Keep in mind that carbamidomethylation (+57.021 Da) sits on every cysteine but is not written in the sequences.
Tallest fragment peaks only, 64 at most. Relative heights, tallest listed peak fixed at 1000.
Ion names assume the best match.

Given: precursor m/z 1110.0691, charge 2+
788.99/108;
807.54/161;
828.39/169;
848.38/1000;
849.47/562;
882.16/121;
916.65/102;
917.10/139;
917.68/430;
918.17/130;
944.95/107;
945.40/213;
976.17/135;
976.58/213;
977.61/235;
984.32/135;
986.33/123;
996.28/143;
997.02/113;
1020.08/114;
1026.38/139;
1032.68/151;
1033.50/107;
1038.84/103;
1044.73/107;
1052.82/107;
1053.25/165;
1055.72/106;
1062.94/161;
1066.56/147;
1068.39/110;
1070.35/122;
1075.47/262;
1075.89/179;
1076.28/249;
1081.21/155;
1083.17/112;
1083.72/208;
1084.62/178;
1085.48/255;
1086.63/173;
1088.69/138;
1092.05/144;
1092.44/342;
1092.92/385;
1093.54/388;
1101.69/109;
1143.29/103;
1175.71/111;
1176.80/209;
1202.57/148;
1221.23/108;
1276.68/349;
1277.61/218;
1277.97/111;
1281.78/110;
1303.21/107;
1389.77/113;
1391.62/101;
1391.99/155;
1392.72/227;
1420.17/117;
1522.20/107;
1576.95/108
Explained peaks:
y6: 848.38
y7: 976.58
y9: 1175.71
y10: 1276.68
y11: 1391.62
y15^2+: 917.10
b8: 828.39
y6 iso1: 849.47
y10 iso1: 1277.61
Candidate: ALSDAWALDTAQKPYVWQR
Match confidence: high, 90%
Modified residues: none
Chemical formula: C102H151N27O29
Error: +2.9 ppm
Share of listed intensity explained: 24%
Bonds covered: 6 of 18

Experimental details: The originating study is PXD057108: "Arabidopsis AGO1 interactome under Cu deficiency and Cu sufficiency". Origin (species): Arabidopsis thaliana. Conditions of this sample: strain: Col-0; material: seedlings; time: 12 days growth; extract: Strep-Tactin affinity purification of TST-AGO1 complexes. Digest: trypsin. Fragment spectra were generated by CID and measured on Orbitrap Fusion. Fragments were measured at unit resolution, so match them within 0.5 m/z.